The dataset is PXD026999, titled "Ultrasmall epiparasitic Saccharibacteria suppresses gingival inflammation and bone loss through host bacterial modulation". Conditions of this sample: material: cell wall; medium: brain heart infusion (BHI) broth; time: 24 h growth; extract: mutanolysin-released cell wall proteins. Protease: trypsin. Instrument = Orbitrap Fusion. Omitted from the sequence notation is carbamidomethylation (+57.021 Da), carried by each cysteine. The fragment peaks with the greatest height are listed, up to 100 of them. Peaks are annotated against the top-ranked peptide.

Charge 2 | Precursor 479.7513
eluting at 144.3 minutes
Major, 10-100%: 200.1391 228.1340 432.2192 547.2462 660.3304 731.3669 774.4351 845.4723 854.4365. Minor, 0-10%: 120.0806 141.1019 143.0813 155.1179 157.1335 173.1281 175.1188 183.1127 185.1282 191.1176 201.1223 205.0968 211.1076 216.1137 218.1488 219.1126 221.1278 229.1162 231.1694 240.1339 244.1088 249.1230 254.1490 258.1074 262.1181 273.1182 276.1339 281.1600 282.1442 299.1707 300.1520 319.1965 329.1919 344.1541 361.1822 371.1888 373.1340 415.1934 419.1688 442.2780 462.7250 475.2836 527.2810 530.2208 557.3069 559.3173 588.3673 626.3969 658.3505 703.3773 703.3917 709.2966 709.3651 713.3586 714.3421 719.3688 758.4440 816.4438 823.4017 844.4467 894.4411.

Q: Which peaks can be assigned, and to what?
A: 175.1188 (y1 +R), 361.1822 (y3 +AD), 432.2192 (y4 +A), 547.2462 (y5 +D), 660.3304 (y6 +L), 731.3669 (y7 +A), 844.4467 (y8 +L), 228.1340 (b2 +NL), 299.1707 (b3 +A), 527.2810 (b5 +LD), 273.1182 (y2-NH3), 344.1541 (y3-NH3), 415.1934 (y4-NH3), 530.2208 (y5-NH3), 713.3586 (y7-H2O), 714.3421 (y7-NH3), 211.1076 (b2-NH3), 281.1600 (b3-H2O), 282.1442 (b3-NH3), 200.1391 (a2), 143.0813 (int AA), 157.1335 (int LA-CO), 185.1282 (int LA), 201.1223 (int LD-CO), 229.1162 (int LD), 258.1074 (int DAA), 300.1520 (int ALD), 371.1888 (int ALDA), 373.1340 (int DAAD)

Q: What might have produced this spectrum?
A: NLALDAADR - very strong, 99%

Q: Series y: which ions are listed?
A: y1, y3, y4, y5, y6, y7 and y8.

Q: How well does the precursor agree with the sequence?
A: The error is +0.1 ppm, given a calculated m/z of 479.7513.

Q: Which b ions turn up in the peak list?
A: b2, b3 and b5.

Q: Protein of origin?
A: 2,3-bisphosphoglycerate-dependent phosphoglycerate mutase (gpmA, A0A6N2RGM7), residues 67 to 75.